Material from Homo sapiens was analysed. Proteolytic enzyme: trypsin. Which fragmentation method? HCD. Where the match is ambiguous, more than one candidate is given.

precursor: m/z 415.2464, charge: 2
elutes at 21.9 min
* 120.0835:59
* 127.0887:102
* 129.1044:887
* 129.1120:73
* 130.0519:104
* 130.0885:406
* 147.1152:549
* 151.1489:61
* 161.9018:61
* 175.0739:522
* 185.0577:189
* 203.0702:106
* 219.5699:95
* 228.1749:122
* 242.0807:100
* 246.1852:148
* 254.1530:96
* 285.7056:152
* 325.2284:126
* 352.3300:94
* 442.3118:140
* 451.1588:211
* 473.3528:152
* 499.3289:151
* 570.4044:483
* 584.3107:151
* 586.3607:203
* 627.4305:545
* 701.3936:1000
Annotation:
* 147.1152 = y1
* 246.1852 = y2
* 442.3118 = y4
* 499.3289 = y5
* 586.3607 = y6
* 701.3936 = y7
* 584.3107 = b6
* 129.1044 = y1-H2O
* 130.0885 = y1-NH3
* 228.1749 = y2-H2O
* 254.1530 = int(GPV)
Top candidate: KDSGPVVK
Confidence in the match: very high
Other contenders: n/a
Precursor mass error: +9.3 ppm
Matched intensity: 54%
Observed mass: 828.478 Da
Residues the ladder does not order: P5-V6